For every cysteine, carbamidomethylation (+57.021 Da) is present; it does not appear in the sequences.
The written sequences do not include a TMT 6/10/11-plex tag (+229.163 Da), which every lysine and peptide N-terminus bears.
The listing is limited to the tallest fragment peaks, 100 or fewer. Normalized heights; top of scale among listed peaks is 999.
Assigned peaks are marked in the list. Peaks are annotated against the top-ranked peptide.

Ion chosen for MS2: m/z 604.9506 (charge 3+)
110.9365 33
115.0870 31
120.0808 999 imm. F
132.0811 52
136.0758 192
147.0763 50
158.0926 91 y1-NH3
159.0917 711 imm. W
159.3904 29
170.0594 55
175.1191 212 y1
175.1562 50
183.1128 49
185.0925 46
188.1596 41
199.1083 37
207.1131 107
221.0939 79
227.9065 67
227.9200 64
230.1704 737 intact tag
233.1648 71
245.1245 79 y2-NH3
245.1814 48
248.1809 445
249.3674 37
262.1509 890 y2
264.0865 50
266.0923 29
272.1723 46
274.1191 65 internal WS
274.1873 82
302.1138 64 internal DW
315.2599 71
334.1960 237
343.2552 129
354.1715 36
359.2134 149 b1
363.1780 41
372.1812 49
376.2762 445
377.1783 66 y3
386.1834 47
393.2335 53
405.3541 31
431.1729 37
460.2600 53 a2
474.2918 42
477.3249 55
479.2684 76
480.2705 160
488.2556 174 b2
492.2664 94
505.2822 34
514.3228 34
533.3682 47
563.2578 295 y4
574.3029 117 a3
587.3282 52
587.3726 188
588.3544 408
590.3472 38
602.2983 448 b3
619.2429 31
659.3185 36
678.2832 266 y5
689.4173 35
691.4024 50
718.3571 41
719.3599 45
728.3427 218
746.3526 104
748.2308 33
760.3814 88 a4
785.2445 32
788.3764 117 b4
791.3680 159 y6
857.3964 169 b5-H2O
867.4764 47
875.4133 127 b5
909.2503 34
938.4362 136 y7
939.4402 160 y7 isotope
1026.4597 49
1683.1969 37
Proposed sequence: EENWSFLDWDSR
Probability correct: 99%
Alternative assignments: -
Molecular formula: C79[13C]4H114N19[15N]O26; Monoisotopic mass: 1811.8318 Da; Intensity explained: 56%; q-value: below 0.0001; Source protein: Msx2-interacting protein (SPEN, Q96T58); Protein positions: 1459-1470; Measured neutral mass: 1811.830 Da

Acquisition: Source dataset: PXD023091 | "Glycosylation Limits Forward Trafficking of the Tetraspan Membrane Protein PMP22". The sample was prepared from Homo sapiens. The study asks how N-glycosylation and ER quality control factors limit plasma membrane trafficking of PMP22 and its Charcot-Marie-Tooth disease variants. Myc-tagged wild type, glycosylation-deficient N41Q and unstable L16P PMP22 were expressed in HEK293 cells and co-immunoprecipitated with anti-myc beads; interacting proteins were quantified by TMT 6-plex against mock (untagged) controls. Recorded for this sample: strain: HEK293; material: cell lysate; treatment: anti-myc co-immunoprecipitation (PMP22 bait); extract: anti-myc immunoprecipitate; method: TMT 6-plex, MudPIT LC-MS/MS. Digestion enzyme: trypsin. MS2 fragmentation method: HCD.